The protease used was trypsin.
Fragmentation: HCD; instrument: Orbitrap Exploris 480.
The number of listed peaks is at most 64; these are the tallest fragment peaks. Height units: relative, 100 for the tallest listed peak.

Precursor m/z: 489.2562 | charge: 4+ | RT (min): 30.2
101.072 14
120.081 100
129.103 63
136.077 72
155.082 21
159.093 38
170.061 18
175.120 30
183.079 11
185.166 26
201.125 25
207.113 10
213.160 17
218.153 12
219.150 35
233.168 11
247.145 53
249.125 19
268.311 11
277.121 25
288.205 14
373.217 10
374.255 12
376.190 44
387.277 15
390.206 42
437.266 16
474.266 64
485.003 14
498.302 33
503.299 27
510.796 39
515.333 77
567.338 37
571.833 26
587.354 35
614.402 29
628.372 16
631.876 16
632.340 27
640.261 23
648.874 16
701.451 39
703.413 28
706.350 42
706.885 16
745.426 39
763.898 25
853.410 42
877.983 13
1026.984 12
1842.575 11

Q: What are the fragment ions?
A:
101.072: a1
120.081: immonium F
136.077: immonium Y
175.120: y1
183.079: b2-NH3
373.217: y6++
374.255: y3
437.266: y7++
485.003: p-NH3++++
503.299: y4
510.796: y8++
567.338: y9++
632.340: y5
640.261: b6-H2O
648.874: y10++
745.426: y6
763.898: y12++

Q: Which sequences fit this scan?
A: QADLDDYLFKLEEAKR
Reliability: 0.99